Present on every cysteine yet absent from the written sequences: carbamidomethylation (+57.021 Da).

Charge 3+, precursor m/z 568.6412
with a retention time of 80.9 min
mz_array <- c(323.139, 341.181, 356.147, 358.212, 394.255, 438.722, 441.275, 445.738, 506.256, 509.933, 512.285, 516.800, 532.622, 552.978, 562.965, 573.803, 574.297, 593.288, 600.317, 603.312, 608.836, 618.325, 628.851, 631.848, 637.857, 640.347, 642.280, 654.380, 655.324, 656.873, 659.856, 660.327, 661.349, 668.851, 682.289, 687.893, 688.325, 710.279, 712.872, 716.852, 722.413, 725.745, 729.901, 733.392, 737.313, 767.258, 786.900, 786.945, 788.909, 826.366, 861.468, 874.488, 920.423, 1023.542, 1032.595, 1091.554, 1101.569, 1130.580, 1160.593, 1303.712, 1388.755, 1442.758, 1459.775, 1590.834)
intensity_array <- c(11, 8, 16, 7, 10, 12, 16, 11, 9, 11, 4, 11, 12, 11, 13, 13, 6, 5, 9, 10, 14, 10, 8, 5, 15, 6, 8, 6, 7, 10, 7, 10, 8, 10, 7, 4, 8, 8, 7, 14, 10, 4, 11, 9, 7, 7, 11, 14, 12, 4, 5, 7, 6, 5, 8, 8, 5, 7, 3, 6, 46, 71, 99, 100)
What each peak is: 358.21 y3, 441.28 y8 2+, 574.30 y10 2+, 1388.76 y13, 1459.78 y14, 1590.83 y15, 710.28 b7, 920.42 b9, 341.18 y3-NH3, 654.38 y6-NH3, 1130.58 y10-NH3, 1442.76 y14-NH3, 786.90 y15-H2O 2+, 682.29 a7, 562.97 precursor-NH3 3+
Proposed peptide: IMAAGLDIPLLSIPKN, carrying a calcium ion in place of two protons (+37.947 Da) at an undetermined site
Match confidence: 90%
Neutral mass: 1702.902 Da

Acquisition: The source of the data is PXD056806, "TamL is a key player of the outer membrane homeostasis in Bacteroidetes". Organism(s): Flavobacterium johnsoniae. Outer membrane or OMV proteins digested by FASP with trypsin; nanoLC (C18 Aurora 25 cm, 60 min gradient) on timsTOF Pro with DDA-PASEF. Recorded for this sample: medium: CYE medium. For digestion, trypsin was used. The mass spectrometer was timsTOF Pro.